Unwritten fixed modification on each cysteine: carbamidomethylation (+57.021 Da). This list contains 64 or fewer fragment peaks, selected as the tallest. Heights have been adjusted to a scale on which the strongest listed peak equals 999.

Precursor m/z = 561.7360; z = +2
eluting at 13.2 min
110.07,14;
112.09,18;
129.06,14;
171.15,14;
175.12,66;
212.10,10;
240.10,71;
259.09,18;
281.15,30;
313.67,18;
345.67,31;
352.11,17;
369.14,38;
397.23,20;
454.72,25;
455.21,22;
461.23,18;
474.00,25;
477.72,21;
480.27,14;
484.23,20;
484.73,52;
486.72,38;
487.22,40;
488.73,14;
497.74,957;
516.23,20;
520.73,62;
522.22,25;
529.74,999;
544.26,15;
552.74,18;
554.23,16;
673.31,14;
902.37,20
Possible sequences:
* (-17.03)-QQEEM(+15.99)M(+15.99)RR - strong
Modifications: cyclisation to pyroglutamate on the N-terminus, oxidation on M5 and oxidation on M6; Chemical formula: C42H71N15O17S2; Mass error: -1.7 ppm; Bonds covered: 3 of 7; Protein match: Non-POU domain-containing octamer-binding protein (Nono, Q99K48); Position in protein: 360-367; Neutral mass: 1121.457 Da; Order not fixed by the main ion series: Q1-Q2, E4-R7
Marked peaks:
m/z 112.09: Imm-R-NH3
m/z 175.12: y(1)
m/z 212.10: a(2)
m/z 240.10: b(2)
m/z 352.11: b(3)-NH3
m/z 369.14: b(3)
m/z 461.23: y(3)-NH3
m/z 529.74: p-CH4SO²⁺
m/z 552.74: p-H2O²⁺

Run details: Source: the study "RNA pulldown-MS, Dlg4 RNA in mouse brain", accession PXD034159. The sample is from Mus musculus. Recorded for this sample: material: brain lysate; extract: RNA pulldown eluate (biotin elution). Protease for the digest: trypsin. What were the spectra measured on? Q Exactive HF.